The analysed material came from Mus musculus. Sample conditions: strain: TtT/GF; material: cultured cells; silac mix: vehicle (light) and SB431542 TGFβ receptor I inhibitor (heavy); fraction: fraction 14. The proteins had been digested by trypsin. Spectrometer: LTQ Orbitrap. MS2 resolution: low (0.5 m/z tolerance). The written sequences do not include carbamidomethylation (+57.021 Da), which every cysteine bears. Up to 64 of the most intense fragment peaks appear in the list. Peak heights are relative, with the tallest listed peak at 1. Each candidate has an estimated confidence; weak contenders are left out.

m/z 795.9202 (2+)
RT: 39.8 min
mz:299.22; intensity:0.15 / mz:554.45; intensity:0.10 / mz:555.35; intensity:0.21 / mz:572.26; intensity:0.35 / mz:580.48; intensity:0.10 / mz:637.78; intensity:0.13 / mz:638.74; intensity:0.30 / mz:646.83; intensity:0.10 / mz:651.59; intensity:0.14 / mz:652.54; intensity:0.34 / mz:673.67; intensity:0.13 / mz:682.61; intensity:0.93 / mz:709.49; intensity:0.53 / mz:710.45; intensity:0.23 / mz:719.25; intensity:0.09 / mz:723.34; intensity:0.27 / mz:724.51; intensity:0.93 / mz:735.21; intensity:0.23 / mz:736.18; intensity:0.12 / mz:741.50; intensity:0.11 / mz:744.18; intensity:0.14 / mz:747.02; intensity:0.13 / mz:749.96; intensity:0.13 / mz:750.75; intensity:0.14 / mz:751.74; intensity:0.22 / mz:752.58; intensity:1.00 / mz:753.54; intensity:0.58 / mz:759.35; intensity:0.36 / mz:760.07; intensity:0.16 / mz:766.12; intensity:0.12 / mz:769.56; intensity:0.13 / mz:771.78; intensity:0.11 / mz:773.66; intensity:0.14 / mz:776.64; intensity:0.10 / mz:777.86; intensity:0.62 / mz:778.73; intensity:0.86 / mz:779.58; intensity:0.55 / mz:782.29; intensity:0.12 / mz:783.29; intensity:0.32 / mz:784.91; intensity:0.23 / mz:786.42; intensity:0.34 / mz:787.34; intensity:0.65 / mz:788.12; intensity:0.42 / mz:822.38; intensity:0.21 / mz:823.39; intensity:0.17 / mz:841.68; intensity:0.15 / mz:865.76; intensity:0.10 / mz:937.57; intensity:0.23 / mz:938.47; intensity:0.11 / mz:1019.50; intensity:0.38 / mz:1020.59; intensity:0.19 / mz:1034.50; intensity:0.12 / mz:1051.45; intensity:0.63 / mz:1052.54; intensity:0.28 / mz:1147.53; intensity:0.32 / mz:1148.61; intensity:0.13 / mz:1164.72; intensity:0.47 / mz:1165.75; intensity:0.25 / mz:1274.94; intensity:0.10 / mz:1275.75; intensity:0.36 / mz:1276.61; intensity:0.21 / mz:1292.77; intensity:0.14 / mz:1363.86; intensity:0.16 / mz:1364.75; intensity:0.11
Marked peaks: 299.22 is b3, 554.45 is y4-H2O, 555.35 is y4-NH3, 572.26 is y4, 646.83 is y10^2, 682.61 is y11^2, 709.49 is y5, 710.45 is y5 13C, 769.56 is b7, 787.34 is p-H2O^2, 822.38 is y6, 937.57 is y7, 938.47 is y7 13C, 1019.50 is b9, 1020.59 is b9 13C, 1034.50 is y8-NH3, 1051.45 is y8, 1052.54 is y8 13C, 1147.53 is b10, 1148.61 is b10 13C, 1164.72 is y9, 1165.75 is y9 13C, 1275.75 is b11, 1276.61 is b11 13C, 1292.77 is y10, 1363.86 is y11, 1364.75 is y11 13C
ID: NLAQLNDIHQQYK[Label:13C(6)]
ID confidence: 0.99
Other possibilities: -
Elemental formula: C63[13C]6H109N21O22; Calculated mass: 1589.8257 Da; Error: +0.1 ppm; Intensity explained: 43%; Bond coverage: 10 of 12; Protein: Coiled-coil domain-containing protein 134 (Ccdc134, Q8C7V8); Protein positions: 52-64; Organism: Mus musculus; Neutral mass: 1589.826 Da